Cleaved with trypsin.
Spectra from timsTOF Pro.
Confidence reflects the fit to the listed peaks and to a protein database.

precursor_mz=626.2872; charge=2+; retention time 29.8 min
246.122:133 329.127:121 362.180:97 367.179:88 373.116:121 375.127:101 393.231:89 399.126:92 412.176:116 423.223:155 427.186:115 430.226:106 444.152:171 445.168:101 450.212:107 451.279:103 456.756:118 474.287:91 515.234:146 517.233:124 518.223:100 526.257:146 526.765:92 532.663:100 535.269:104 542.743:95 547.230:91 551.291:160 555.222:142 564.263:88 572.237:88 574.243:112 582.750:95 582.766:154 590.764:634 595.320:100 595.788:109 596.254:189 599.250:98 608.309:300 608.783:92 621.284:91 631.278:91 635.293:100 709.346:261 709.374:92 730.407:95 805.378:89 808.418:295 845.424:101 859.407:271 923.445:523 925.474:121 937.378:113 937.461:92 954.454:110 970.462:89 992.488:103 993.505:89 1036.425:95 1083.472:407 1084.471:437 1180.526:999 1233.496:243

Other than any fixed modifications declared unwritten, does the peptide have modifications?
Yes, the following: carbamidomethylation on C3.

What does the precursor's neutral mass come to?
The value is 1250.560 Da, the product of (m/z − 1.00728) and 2.

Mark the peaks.
423.223 y3 +FEK, 608.309 y5 +GQ, 709.346 y6 +T, 808.418 y7 +V, 923.445 y8 +D, 1083.472 y9 +C(+57.02), 1180.526 y10 +P, 590.764 y10++, 329.127 b3 +APC(+57.02), 444.152 b4 +D, 373.116 internal-PC(+57.02)D, 1084.471 y9 M+1

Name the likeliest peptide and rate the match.
APC(+57.02)DVTGQFEK
Probability: 99%

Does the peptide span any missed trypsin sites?
There are none.

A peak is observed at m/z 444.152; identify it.
The peak at m/z 444.152 belongs to b4, i.e. the first 4 residues (APCD), charge 1+.

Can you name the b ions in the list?
b3 and b4.

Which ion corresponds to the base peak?
The signal at m/z 1180.526 corresponds to y10, namely the last 10 residues (PCDVTGQFEK), charge 1+.